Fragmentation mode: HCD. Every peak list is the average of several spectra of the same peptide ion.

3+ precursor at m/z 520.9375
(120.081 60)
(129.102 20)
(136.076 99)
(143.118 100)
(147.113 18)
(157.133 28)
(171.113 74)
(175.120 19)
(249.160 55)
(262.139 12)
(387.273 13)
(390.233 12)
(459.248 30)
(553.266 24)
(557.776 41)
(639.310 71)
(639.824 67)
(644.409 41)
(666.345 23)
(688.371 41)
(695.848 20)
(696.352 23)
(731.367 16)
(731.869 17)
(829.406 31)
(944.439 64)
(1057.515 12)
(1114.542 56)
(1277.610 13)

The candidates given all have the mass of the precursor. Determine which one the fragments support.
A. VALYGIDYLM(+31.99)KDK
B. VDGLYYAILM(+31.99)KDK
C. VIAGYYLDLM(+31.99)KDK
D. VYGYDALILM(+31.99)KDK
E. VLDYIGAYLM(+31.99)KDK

Answer: A

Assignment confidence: almost certain
Assignments: 129.102 = y1-H2O | 136.076 = Y immonium | 143.118 = a2 | 147.113 = y1 | 171.113 = b2 | 262.139 = y2 | 390.233 = y3 | 553.266 = y4 | 557.776 = y9²⁺ | 639.310 = y10²⁺ | 666.345 = y5 | 695.848 = y11²⁺ | 696.352 = y11²⁺ M+1 | 731.367 = y12²⁺ | 731.869 = y12²⁺ M+1 | 829.406 = y6 | 944.439 = y7 | 1057.515 = y8 | 1114.542 = y9 | 1277.610 = y10